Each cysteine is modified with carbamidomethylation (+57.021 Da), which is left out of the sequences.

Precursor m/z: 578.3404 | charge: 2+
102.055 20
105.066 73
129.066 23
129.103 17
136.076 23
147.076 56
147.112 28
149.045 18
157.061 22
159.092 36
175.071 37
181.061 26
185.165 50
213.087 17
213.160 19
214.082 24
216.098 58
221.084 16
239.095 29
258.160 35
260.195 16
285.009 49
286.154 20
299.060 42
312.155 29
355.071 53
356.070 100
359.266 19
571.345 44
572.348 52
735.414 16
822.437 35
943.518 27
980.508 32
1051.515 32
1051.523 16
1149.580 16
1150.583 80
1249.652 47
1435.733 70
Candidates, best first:
* VIAAVQEQLGK (0.60)
* something else (0.40)
Assigned peaks: 102.06: imm. E, 129.10: y1-H2O, 147.11: y1, 185.17: a2, 213.16: b2, 822.44: b8-NH3, 943.52: y9

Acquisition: Enzyme used for proteolysis: trypsin. The mass spectrometer was Orbitrap Fusion. Fragments with a clear isotope pattern were recalculated as singly charged ions.